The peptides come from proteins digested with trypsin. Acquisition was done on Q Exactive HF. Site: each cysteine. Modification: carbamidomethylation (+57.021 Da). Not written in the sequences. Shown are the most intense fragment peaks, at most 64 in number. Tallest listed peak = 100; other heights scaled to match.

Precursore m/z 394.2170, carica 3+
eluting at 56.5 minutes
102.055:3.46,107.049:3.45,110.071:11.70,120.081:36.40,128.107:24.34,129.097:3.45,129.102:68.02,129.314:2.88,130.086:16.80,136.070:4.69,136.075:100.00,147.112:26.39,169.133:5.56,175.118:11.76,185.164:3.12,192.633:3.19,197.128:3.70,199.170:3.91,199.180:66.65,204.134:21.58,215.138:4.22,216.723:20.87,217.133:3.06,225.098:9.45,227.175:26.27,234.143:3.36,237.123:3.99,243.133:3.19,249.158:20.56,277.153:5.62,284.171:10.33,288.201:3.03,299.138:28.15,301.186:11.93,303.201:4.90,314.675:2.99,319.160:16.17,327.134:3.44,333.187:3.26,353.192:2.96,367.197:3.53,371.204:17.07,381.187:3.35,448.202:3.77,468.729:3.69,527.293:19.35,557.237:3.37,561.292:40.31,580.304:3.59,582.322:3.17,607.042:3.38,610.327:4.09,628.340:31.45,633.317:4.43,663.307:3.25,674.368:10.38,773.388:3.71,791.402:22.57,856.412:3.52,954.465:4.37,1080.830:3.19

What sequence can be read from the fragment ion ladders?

Neutral mass 1179.629 Da (precursor m/z 394.2170, 3+).

y fragments, read from the C-terminus, starting with one water and one proton (19.018):
y1 147.112: +128.094 = K
y2 284.171: +137.059 = H
y3 371.204: +87.033 = S
y(n) 527.293: +156.089 = a mass that would fit R, or G + V
y(n) 628.340: +101.047 = T
y(n) 791.402: +163.062 = Y
y(n) 954.465: +163.063 = Y
Taking the last y ion from MH+ leaves 226.17 = a mass that would fit L/I + L/I

The steps fix <226.17>YYT<156.089>SHK, where a mass stands for residues that they leave open.

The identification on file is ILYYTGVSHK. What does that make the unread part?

IL weighs 226.168, for the gap of 226.17.
GV weighs 156.090, for the gap of 156.089.
Calculated mass 1179.629 Da; observed 1179.629 Da.

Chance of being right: 0.99
Peak identities: 110.071 [immonium H], 129.102 [y_1-H2O], 130.086 [y_1-NH3], 136.075 [immonium Y], 147.112 [y_1], 199.180 [a_2], 225.098 [internal SH], 227.175 [b_2], 249.158 [internal LY-CO], 277.153 [internal LY], 284.171 [y_2], 299.138 [internal YY-CO], 314.675 [y_6++], 327.134 [internal YY], 353.192 [y_3-H2O], 371.204 [y_3], 381.187 [internal GVSH], 468.729 [y_8-H2O++], 527.293 [y_5], 610.327 [y_6-H2O], 628.340 [y_6], 773.388 [y_7-H2O], 791.402 [y_7], 954.465 [y_8]